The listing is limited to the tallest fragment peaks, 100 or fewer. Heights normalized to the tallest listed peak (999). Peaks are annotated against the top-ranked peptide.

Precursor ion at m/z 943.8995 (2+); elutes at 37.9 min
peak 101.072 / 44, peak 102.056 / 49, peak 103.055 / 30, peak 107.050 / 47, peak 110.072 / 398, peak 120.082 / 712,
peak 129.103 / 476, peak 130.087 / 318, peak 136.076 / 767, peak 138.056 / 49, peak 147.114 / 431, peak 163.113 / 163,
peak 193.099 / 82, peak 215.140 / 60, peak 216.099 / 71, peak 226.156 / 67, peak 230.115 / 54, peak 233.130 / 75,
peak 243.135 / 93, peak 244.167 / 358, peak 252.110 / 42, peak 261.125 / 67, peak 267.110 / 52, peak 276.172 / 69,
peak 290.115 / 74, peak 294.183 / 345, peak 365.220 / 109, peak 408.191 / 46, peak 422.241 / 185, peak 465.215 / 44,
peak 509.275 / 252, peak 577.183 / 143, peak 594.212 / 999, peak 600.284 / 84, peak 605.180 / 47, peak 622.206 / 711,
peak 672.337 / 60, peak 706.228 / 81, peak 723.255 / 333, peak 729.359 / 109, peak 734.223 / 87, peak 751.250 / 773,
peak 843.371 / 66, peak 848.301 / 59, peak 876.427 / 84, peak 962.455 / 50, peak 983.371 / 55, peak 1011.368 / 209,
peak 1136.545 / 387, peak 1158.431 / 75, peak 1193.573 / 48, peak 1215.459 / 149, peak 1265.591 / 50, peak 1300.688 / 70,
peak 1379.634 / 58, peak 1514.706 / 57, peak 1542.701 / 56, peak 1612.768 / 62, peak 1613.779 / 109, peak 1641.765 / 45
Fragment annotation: y1 147.11 | y2 294.18 | y3 365.22 | y4 422.24 | y5 509.28 | y6 672.34 | y7 729.36 | y8 876.43 | y10 1136.55 | y11 1193.57 | b7 751.25 | b8 848.30 | b9 1011.37 | b10 1158.43 | b11 1215.46 | y1-H2O 129.10 | y1-NH3 130.09 | y2-H2O 276.17 | b7-NH3 734.22 | a7 723.26 | a9 983.37 | internal-SQ 216.10 | internal-PY-CO 233.13 | internal-PY 261.13 | internal-PYF 408.19 | internal-GPYF 465.22 | immonium Q 101.07 | immonium F 120.08 | immonium Y 136.08
Putative peptide: C[Carbamidomethyl]AC[Carbamidomethyl]SSQGPYFGYSGAFK (leaning, 75%)

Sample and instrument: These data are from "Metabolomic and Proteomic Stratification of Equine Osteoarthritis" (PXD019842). Derived from Equus caballus. Sample details: material: synovial fluid; extract: native (no depletion). The digesting enzyme was trypsin. Mass spectrometer used: Q Exactive.